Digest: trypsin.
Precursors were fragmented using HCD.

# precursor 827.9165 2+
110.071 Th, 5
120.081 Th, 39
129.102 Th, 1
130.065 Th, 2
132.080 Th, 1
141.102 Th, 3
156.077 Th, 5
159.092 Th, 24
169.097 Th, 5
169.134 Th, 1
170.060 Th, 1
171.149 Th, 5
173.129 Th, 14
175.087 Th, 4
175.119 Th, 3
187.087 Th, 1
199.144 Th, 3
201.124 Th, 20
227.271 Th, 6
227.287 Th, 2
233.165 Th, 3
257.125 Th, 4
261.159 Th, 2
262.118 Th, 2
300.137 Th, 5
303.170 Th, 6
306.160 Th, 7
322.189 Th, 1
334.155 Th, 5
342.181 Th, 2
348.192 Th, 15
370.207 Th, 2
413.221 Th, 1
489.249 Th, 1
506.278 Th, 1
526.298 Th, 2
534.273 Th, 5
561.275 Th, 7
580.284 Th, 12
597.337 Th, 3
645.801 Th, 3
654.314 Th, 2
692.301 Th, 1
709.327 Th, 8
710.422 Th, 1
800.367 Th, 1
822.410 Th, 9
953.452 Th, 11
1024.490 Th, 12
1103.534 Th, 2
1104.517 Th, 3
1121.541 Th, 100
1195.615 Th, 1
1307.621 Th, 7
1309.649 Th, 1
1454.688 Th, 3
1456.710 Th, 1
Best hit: SLFWPAMLEGSNFR
ID confidence: 90%
Next best: none
Modifications: none | Elemental formula: C77H111N19O20S | Monoisotopic mass: 1653.7973 Da | Precursor error: +12.7 ppm | Backbone bonds with an ion: 10 of 13 | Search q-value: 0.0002 | Measured neutral mass: 1653.818 Da | Order taken from the database: S1-L2, G10-N12
Identified fragments: [(175.119, "y1+"), (322.189, "y2+"), (580.284, "y5+"), (709.327, "y6+"), (822.410, "y7+"), (953.452, "y8+"), (1024.490, "y9+"), (1121.541, "y10+"), (561.275, "y10++"), (1307.621, "y11+"), (654.314, "y11++"), (1454.688, "y12+"), (201.124, "b2+"), (348.192, "b3+"), (534.273, "b4+"), (692.301, "y6-NH3+"), (1103.534, "y10-H2O+"), (1104.517, "y10-NH3+"), (645.801, "y11-NH3++"), (173.129, "a2+"), (506.278, "a4+"), (141.102, "PA-CO internal"), (169.097, "PA internal"), (233.165, "LF-CO internal"), (261.159, "LF internal"), (262.118, "NF internal"), (300.137, "PAM internal"), (306.160, "FW-CO internal"), (334.155, "FW internal"), (413.221, "PAML internal"), (120.081, "imm(F)"), (159.092, "imm(W)")]